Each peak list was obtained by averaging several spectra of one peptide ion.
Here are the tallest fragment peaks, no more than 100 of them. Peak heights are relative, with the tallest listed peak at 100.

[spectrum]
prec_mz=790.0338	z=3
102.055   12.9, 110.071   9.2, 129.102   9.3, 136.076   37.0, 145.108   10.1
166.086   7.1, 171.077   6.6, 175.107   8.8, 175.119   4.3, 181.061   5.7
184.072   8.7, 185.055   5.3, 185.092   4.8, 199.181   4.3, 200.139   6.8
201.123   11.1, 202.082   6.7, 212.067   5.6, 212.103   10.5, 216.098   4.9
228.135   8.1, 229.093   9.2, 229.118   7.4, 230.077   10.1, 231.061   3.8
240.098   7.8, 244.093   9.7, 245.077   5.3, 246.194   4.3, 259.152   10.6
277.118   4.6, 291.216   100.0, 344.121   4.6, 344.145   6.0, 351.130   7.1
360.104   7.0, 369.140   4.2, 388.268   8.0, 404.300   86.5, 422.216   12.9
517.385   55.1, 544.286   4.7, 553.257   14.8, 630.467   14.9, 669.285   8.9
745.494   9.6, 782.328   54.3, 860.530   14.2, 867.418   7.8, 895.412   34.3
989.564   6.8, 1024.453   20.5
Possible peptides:
#1 [+144.1021]-NYMDNLESS[+79.9663]TEDDIIIK[+144.1021] (low)
#2 [+144.1021]-NYMDNLES[+79.9663]STEDDIIIK[+144.1021] (very low)
#3 [+144.1021]-NYMDNLESST[+79.9663]EDDIIIK[+144.1021] (very low)
Matched peaks (best match):
* 291.216 = y1
* 404.300 = y2
* 517.385 = y3
* 630.467 = y4
* 745.494 = y5
* 860.530 = y6
* 989.564 = y7
* 259.152 = b1
* 422.216 = b2
* 553.257 = b3
* 782.328 = b5
* 895.412 = b6
* 1024.453 = b7
* 867.418 = a6
* 200.139 = internal-NL-CO
* 201.123 = internal-DI-CO
* 202.082 = internal-DN-CO
* 228.135 = internal-NL
* 229.118 = internal-DI
* 230.077 = internal-DN
* 231.061 = internal-DD
* 245.077 = internal-ED
* 344.145 = internal-DDI
* 360.104 = internal-EDD
* 102.055 = imm(E)
* 136.076 = imm(Y)
* 145.108 = whole tag

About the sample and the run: The sample was sourced from Plasmodium falciparum. Ions fragmented via HCD.